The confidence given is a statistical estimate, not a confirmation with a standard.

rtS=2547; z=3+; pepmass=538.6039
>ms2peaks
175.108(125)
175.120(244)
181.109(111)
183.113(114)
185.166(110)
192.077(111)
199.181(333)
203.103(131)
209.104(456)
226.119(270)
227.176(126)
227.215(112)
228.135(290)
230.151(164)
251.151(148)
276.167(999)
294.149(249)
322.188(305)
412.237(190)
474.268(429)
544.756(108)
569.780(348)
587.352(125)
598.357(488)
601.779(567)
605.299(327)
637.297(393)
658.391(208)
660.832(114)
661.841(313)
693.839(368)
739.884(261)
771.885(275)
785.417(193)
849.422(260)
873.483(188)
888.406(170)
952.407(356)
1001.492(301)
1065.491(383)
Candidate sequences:
1. AGVLAHLEEERDM(+15.99)K (firm)
Modifications: oxidation on M13
Backbone bonds with an ion: 7 of 13
Neutral mass: 1612.790 Da
Residues whose order the peaks leave open: G2-V3, E8-D12, M13-K14
Ions assigned:
- b_3, 228.135
- y_2-CH4SO, 230.151
- y_2, 294.149
- int(LAH), 322.188
- y_9-CH4SO++, 569.780
- y_9++, 601.779
- y_10-CH4SO++, 605.299
- y_10++, 637.297
- b_12++, 660.832
- y_11-CH4SO++, 661.841
- y_11++, 693.839
- y_13-CH4SO++, 739.884
- y_13++, 771.885
- y_7-CH4SO, 888.406
- y_7, 952.407
- y_8-CH4SO, 1001.492
- y_8, 1065.491

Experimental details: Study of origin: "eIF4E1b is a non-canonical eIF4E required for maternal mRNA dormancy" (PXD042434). The sample originates from Danio rerio. Protease used: trypsin. The fragmentation method was HCD.